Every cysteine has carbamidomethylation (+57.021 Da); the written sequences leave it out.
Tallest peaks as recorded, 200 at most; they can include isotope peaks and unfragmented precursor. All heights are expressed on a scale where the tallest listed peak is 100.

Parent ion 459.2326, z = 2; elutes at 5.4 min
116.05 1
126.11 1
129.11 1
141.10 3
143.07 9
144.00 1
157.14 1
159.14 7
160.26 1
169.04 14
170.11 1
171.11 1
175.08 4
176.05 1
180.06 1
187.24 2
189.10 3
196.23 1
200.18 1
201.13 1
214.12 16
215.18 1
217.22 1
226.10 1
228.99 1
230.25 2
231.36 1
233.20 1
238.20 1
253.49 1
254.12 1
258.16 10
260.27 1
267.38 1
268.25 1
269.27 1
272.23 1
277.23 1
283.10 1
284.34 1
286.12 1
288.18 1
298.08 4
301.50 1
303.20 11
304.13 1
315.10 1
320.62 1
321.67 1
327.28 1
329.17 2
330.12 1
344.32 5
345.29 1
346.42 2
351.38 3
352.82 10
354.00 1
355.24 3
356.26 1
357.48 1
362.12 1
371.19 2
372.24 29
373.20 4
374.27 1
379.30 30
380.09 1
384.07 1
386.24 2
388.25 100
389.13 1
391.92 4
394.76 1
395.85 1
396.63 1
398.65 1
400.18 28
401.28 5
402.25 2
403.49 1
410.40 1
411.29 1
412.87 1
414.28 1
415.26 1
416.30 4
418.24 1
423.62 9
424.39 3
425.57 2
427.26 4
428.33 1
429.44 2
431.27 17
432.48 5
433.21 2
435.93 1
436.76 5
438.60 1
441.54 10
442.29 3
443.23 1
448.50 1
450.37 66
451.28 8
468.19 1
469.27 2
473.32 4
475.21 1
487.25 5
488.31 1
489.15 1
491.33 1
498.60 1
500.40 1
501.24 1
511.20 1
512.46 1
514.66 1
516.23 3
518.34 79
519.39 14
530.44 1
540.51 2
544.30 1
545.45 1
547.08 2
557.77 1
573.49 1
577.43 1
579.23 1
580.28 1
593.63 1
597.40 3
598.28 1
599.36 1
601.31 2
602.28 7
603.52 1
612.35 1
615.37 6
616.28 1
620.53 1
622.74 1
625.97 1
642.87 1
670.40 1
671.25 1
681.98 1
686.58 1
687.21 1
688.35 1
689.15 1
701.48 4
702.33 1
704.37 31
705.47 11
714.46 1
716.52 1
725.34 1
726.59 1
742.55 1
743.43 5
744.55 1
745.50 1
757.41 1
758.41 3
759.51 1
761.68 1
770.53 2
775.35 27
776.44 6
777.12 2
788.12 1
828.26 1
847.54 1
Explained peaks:
- y1 +R, 175.08
- y2 +Q, 303.20
- y3 +Q, 431.27
- y4 +S, 518.34
- y5 +W, 704.37
- y5(2+), 352.82
- y6 +A, 775.35
- y6(2+), 388.25
- y7(2+) +A, 423.62
- b2 +AA, 143.07
- b3 +A, 214.12
- b4 +W, 400.18
- b5 +S, 487.25
- b6 +Q, 615.37
- b7 +Q, 743.43
- y6-NH3, 758.41
- y6-H2O(2+), 379.30
- b5-H2O, 469.27
- a4, 372.24
- precursor-H2O(2+), 450.37
- Imm-W, 159.14
- b4+i, 401.28
- b5+i, 488.31
- y4+i, 519.39
- b6+i, 616.28
- y5+i, 705.47
- b7+i, 744.55
- y6-NH3+i, 759.51
- y6+i, 776.44
Top hit: AAAWSQQR
Chance of being right: 99%
Mods: none; Cleavages seen: 7 of 7; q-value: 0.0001; Protein: Enoyl-CoA hydratase/isomerase domain-containing protein (Tb11.01.1910, Q383R4); Observed mass: 916.451 Da; Order not shown by the fragments: none

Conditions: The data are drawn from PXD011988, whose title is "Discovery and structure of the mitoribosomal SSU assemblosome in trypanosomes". The biological source of the sample is Trypanosoma brucei brucei TREU927. Experimental condition: strain: TREU927; material: affinity-purified mitoribosomal small subunit assembly intermediate. Enzyme: trypsin. Mass spectrometer: LTQ Orbitrap Elite. MS2 resolution: low (0.5 m/z tolerance).